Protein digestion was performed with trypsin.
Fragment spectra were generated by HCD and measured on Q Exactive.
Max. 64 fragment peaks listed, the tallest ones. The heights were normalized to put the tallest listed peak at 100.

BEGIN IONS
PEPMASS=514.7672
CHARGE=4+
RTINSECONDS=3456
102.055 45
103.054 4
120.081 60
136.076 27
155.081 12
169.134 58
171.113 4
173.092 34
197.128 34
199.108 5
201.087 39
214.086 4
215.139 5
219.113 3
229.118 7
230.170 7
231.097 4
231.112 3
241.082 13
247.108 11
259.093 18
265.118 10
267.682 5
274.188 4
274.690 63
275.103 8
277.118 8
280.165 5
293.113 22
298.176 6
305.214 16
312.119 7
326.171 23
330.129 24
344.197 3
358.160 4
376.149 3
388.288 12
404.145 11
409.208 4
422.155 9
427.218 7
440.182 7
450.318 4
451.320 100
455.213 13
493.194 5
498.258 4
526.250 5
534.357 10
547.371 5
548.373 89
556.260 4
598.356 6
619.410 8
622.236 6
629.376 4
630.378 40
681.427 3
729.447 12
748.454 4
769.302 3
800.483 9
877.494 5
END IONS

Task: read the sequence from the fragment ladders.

Precursor record: m/z 514.7672 | charge 4+ | neutral mass 2055.040 Da.

y ladder (C-terminus first), start = water + proton (19.018):
y1 451.320: +432.302 = K(+304.21)
y2 548.373: +97.053 = P
y3 619.410: +71.037 = A
y4 748.454: +129.044 = E
y5 877.494: +129.040 = E
From the final y ion to the full peptide (MH+): 1178.55 = an unresolved gap

Stepping through the b ions from the N-terminus, beginning from a proton (1.007):
b2 201.087: +200.080 = possibly A + E
b3 330.129: +129.042 = E
b4 493.194: +163.065 = Y
b5 622.236: +129.042 = E
b6 769.302: +147.066 = F

Given the precursor mass, the b ion at 769.302 and the y ion at 877.494 break bonds that are 410.26 apart: an unresolved gap

Combined: <gap 200.080>EYEF<gap 410.26>EEAPK[TMTpro]. These steps give only the mass of each gap.

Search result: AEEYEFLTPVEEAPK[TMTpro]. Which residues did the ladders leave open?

200.080: AE, 200.080 by calculation
410.26: LTPV, 410.253 by calculation
Whole peptide: calculated 2055.037 Da, measured 2055.040.

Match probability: 99%
Identified fragments: imm(E) (102.06), imm(F) (120.08), imm(Y) (136.08), int(PV-CO) (169.13), int(TP-CO) (171.11), a2+ (173.09), int(PV) (197.13), int(TP) (199.11), b2+ (201.09), int(LT) (215.14), int(VE) (229.12), int(EE-CO) (231.10), int(EE-H2O) (241.08), int(EE) (259.09), int(EY-CO) (265.12), y2++ (274.69), int(EY-H2O) (275.10), int(EF) (277.12), int(TPV-H2O) (280.17), int(EY) (293.11), int(TPV) (298.18), cleaved tag (305.21), b3-H2O+ (312.12), int(PVE) (326.17), b3+ (330.13), int(VEE) (358.16), int(EEY-H2O) (404.15), int(EEY) (422.16), int(TPVE) (427.22), int(YEF) (440.18), y1+ (451.32), int(PVEE) (455.21), b4+ (493.19), int(PVEEA) (526.25), y2+ (548.37), y3+ (619.41), b5+ (622.24), y4+ (748.45), b6+ (769.30), y5+ (877.49)